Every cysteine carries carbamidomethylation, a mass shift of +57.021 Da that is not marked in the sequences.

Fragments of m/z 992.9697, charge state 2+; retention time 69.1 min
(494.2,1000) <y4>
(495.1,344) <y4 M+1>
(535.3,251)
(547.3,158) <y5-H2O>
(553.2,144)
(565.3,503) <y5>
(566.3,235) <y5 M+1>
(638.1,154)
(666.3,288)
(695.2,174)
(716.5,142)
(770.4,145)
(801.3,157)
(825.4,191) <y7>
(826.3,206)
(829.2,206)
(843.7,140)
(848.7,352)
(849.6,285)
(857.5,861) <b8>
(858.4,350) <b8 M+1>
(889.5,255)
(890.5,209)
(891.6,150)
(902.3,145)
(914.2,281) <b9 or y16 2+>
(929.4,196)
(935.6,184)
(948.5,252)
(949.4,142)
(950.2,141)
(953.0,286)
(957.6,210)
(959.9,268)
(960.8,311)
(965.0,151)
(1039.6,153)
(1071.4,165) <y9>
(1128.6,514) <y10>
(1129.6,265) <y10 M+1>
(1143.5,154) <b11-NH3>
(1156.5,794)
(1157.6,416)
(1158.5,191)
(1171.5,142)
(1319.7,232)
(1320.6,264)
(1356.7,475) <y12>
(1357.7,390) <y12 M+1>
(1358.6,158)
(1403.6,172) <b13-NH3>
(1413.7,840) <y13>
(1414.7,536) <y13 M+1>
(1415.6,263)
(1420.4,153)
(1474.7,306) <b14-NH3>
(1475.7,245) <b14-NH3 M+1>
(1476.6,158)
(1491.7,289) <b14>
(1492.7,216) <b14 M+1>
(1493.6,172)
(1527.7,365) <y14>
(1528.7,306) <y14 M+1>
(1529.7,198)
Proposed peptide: SAIWNGPMGVFEMAPYSK (99%)
Elemental formula: C91H133N21O25S2 | Calculated mass: 1983.9223 Da | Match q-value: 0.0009 | Protein's organism: Trypanosoma cruzi | Observed mass: 1983.925 Da

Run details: Sample: Trypanosoma cruzi Dm28c. Conditions of this sample: strain: Dm28c; genotype: wild type. The protein sample was treated with trypsin for digestion. The instrument was LTQ Orbitrap XL ETD. The fragment scans are low resolution (about ±0.5 m/z).